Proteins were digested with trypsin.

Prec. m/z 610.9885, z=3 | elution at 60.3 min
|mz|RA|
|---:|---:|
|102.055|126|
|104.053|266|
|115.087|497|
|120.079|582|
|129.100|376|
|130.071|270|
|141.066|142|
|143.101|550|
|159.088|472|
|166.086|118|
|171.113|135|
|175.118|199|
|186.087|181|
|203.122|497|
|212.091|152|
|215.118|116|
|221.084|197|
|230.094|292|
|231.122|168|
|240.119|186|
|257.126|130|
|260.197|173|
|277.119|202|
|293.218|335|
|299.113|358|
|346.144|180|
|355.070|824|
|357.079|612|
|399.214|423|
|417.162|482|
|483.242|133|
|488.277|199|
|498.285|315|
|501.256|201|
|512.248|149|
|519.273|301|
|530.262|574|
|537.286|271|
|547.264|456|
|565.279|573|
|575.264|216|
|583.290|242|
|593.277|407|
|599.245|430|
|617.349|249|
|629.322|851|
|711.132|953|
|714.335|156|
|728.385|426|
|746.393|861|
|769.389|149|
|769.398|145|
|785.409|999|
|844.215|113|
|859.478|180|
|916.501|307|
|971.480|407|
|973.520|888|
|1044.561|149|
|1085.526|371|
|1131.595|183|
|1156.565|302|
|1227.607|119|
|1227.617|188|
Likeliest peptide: MVDAIVASAGGIEEDIIK (very strong, 99%)
Modified residues: none
Calculated mass: 1829.9445 Da
Intensity explained: 29%
Cleavages seen: 11 of 17
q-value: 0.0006
Measured neutral mass: 1829.944 Da
Matched peaks: 102.055 -> immonium E, 104.053 -> immonium M, 186.087 -> int(AGG), 203.122 -> a2, 260.197 -> y2, 346.144 -> b3, 512.248 -> b5-H2O, 530.262 -> b5, 617.349 -> y5, 629.322 -> b6, 728.385 -> y6-H2O, 746.393 -> y6, 769.389 -> b8-H2O, 859.478 -> y7, 916.501 -> y8, 973.520 -> y9, 1044.561 -> y10, 1131.595 -> y11
Another precursor seems to contribute: AANDSFAANWGVMVSHR, 3+, precursor 611.62. Ions: 175.118 -> y1, 257.126 -> b3, 785.409 -> y7, 1085.526 -> y9, 1156.565 -> y10, 1227.607 -> y11